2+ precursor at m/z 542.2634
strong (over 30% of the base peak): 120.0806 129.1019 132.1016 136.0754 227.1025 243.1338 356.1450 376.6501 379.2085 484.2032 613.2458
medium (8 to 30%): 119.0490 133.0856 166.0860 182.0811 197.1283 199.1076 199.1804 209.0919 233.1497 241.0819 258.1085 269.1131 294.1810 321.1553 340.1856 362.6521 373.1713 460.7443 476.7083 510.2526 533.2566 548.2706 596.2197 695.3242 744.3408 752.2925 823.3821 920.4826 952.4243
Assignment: EPIPEEQEL - 99%
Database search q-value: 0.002
Source protein: GRB10-interacting GYF protein 1 (GIGYF1, O75420)
Residues: 321-329
Protein's organism: Homo sapiens
Observed mass: 1082.512 Da
Fragment ions: [(132.1016, "y1"), (243.1338, "y2-H2O"), (484.2032, "int(PEEQ)"), (356.1450, "int(PEE)"), (613.2458, "int(PEEQE)"), (227.1025, "b2"), (823.3821, "b7"), (209.0919, "b2-H2O"), (533.2566, "p-H2O²⁺"), (199.1076, "a2"), (695.3242, "b6"), (952.4243, "b8"), (744.3408, "y6"), (340.1856, "b3"), (548.2706, "b5-H2O")]

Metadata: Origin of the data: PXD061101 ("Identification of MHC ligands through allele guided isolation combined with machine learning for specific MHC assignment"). Species sampled: Homo sapiens. Sample conditions: strain: LP-1; material: cell line MHC class I immunopeptides; extract: 20% acetonitrile C18 elution. No protease step here; the peptides were measured undigested. Fragmentation: HCD; instrument: Q Exactive.